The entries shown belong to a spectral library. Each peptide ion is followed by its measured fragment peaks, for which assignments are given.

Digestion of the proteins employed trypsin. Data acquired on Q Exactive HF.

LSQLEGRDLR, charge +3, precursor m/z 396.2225
100.11;110
101.07;95 (Imm-Q)
102.06;49 (Imm-E)
105.07;60
110.07;262
112.09;57 (Imm-R-NH3)
115.09;50
116.07;31
120.08;146
129.10;186
130.09;47
136.08;109
139.09;78
140.11;338
147.11;32
157.13;27
158.09;68 (y1-NH3)
166.10;190
173.13;168 (a2)
175.12;458 (y1)
183.11;31 (b2-H2O)
194.09;313
197.13;60
201.12;65 (b2)
209.10;29
216.10;139 (int. SQ)
265.13;62
271.18;96 (y2-NH3)
282.18;29
288.20;999 (y2)
357.23;31
358.90;28
359.24;66
378.20;25
403.23;81 (y3)
423.23;75
451.26;77
472.32;103
485.26;76 (y8-NH3 2+)
489.31;98
528.28;30 (y9-H2O 2+)
566.30;123
571.28;45
593.30;43
599.33;55 (y5-NH3)
607.36;50
609.38;99
616.35;146 (y5)
671.35;34
677.32;33
681.31;29
689.36;118
694.35;119
699.34;104
714.38;77
728.37;64 (y6-NH3)
768.37;27
786.37;484
793.51;83
841.45;36 (y7-NH3)
858.48;65 (y7)
986.54;134 (y8)
1002.57;74
1073.57;596 (y9)
How sure: very high